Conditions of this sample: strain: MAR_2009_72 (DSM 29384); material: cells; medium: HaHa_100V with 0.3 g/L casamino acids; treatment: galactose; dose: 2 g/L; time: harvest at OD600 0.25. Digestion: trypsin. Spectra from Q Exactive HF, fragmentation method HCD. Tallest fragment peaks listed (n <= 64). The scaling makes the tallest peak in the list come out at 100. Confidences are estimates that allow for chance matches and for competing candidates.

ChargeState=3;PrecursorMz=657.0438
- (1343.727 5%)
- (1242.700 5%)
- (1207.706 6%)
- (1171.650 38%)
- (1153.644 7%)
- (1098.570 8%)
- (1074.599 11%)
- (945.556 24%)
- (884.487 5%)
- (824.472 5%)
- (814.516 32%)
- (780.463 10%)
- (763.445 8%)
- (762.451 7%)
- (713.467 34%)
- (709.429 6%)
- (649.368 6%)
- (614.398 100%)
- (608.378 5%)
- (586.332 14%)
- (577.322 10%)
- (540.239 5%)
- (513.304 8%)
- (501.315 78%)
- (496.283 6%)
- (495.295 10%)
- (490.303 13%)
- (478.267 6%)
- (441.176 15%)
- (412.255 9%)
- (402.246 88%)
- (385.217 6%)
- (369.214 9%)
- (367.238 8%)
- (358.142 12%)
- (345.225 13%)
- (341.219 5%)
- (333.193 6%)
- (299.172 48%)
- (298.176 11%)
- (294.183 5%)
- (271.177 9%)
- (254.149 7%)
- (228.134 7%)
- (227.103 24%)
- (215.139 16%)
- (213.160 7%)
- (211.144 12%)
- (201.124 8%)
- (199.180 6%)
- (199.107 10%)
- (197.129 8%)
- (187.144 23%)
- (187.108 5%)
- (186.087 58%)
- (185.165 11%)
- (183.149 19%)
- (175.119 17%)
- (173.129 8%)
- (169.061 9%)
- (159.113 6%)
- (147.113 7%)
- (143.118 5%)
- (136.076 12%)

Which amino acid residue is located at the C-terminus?
R = arginine.

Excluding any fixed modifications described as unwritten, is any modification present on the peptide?
None.

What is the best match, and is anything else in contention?
1) ANLLTLTAPEMTVLVGGLR, probability 0.99

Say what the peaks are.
{"614.40": "y(6)", "402.25": "y(4)", "501.32": "y(5)", "186.09": "b(2)", "299.17": "b(3)", "1171.65": "y(11)", "713.47": "y(7)", "814.52": "y(8)", "227.10": "internal PE", "945.56": "y(9)", "187.14": "internal LT-CO", "175.12": "y(1)", "215.14": "internal LT", "586.33": "y(11)++", "345.23": "y(3)", "358.14": "internal PEM", "185.17": "internal VL-CO", "1074.60": "y(10)", "199.11": "internal PE-CO", "495.30": "b(5)-H2O", "577.32": "y(11)-H2O++", "780.46": "b(8)-H2O", "271.18": "a(3)", "169.06": "b(2)-NH3", "412.26": "b(4)", "173.13": "internal TV-CO", "201.12": "internal TV", "197.13": "internal LT-H2O", "513.30": "b(5)", "213.16": "internal VL", "1153.64": "y(11)-H2O", "228.13": "internal NL", "709.43": "b(7)-H2O", "385.22": "y(4)-NH3", "1242.70": "y(12)", "608.38": "b(6)-H2O", "1343.73": "y(13)", "341.22": "internal NLL"}